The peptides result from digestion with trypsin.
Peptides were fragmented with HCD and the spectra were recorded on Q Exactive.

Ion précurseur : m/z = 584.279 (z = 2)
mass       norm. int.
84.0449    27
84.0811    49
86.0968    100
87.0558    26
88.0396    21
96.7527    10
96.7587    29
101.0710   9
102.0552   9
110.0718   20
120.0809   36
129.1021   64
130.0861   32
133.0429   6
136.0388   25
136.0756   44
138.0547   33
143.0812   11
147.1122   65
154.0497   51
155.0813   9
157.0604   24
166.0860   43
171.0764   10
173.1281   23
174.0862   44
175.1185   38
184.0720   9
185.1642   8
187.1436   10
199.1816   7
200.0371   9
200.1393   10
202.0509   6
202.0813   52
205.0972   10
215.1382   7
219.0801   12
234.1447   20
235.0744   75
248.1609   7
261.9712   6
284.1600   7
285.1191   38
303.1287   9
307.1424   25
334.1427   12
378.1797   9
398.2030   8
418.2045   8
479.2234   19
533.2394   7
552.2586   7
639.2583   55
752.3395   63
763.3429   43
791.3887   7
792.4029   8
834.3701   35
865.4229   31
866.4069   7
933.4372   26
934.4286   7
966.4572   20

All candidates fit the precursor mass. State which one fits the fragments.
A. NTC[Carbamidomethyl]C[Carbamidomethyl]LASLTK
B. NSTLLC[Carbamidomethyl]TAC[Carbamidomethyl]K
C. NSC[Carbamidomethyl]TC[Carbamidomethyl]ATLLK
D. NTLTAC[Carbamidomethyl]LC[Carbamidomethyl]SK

Answer: B

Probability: 99%
Explained peaks:
y1 147.1122
y2 307.1424
y3 378.1797
y4 479.2234
y5 639.2583
y6 752.3395
y7 865.4229
b2 202.0813
b3 303.1287
y1-H2O 129.1021
y1-NH3 130.0861
b2-H2O 184.0720
b3-H2O 285.1191
b4-H2O 398.2030
a1 87.0558
a2 174.0862
imm K-NH3 84.0811
imm L/I 86.0968
imm C(cam) 133.0429
Probable co-eluting peptide: SM[Oxidation]VAMVDQDR, 2+, precursor 584.26. Ions: y1 175.1185, b2 235.0744, b3 334.1427, y3 418.2045, y7 834.3701, y8 933.4372